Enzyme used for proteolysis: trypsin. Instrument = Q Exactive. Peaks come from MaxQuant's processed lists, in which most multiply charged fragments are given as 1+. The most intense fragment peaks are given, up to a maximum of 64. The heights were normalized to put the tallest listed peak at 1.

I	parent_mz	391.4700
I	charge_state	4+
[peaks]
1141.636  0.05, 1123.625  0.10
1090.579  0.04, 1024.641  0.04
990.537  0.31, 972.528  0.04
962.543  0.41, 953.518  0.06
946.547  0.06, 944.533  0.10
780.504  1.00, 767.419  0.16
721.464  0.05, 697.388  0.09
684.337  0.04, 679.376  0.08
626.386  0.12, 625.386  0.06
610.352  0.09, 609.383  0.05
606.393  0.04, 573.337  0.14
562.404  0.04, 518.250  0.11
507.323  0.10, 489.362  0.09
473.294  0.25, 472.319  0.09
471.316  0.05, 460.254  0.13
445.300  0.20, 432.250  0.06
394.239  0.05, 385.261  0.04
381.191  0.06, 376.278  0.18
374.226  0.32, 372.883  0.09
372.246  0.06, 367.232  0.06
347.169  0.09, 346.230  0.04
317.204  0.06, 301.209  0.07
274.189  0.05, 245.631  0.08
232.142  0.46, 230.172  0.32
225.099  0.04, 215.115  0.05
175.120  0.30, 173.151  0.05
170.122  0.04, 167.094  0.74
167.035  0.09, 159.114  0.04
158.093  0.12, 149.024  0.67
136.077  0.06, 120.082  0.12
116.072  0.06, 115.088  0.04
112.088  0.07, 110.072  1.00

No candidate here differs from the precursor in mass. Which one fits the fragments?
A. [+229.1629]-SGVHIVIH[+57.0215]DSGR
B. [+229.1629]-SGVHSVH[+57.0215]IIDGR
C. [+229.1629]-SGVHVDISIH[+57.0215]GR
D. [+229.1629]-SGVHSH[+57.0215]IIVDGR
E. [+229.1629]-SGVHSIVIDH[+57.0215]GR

Option B.

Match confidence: fairly high, 90%
Fragment assignments:
- y1, 175.120
- y2, 232.142
- y3, 347.169
- y4, 460.254
- y5, 573.337
- y6, 767.419
- y8, 953.518
- y9, 1090.579
- b1, 317.204
- b2, 374.226
- b3, 473.294
- b4, 610.352
- b5, 697.388
- b7, 990.537
- y1-NH3, 158.093
- y2-NH3, 215.115
- b5-H2O, 679.376
- b7-H2O, 972.528
- a2, 346.230
- a3, 445.300
- a7, 962.543
- internal HS, 225.099
- internal SVH[+57.0215], 381.191
- internal HSVH[+57.0215], 518.250
- imm. H, 110.072
- imm. R-NH3, 112.088
- cleaved tag, 230.172